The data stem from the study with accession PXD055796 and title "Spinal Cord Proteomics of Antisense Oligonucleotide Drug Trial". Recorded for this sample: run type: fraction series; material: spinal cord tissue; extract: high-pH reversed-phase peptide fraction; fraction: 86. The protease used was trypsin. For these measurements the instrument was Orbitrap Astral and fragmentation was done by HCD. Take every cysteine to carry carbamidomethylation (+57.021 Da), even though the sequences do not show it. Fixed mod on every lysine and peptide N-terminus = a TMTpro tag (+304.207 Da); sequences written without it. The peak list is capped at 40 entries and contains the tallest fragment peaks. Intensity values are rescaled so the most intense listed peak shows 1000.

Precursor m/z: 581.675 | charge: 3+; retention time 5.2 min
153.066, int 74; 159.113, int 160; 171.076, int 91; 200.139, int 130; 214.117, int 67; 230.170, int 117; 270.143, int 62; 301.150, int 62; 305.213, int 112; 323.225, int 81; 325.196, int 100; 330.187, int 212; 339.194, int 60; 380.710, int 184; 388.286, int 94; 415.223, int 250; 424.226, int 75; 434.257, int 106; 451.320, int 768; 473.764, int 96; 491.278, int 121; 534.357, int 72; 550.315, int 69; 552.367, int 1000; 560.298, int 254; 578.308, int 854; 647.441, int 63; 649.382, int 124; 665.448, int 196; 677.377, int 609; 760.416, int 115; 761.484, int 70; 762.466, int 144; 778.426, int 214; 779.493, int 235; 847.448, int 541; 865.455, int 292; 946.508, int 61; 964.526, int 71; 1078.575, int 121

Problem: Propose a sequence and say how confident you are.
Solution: EGSVTSVNLTK (prob. 99%)

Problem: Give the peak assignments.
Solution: y1 = 451.320 | y2 = 552.367 | y3 = 665.448 | y4 = 779.493 | b1 = 434.257 | b2 = 491.278 | b3 = 578.308 | b4 = 677.377 | b5 = 778.426 | b6 = 865.455 | b7 = 964.526 | b8 = 1078.575 | y2-H2O = 534.357 | y3-H2O = 647.441 | y4-H2O = 761.484 | y4-NH3 = 762.466 | b3-H2O = 560.298 | b5-H2O = 760.416 | b6-H2O = 847.448 | b7-H2O = 946.508 | a3 = 550.315 | a4 = 649.382 | internal VN = 214.117 | internal SVN = 301.150 | cleaved tag = 305.213

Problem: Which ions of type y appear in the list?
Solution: y1, y2, y3 and y4.

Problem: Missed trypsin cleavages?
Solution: None present.

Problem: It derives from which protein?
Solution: Aminoacylase-1 (ACY1, Q03154), residues 245 to 255.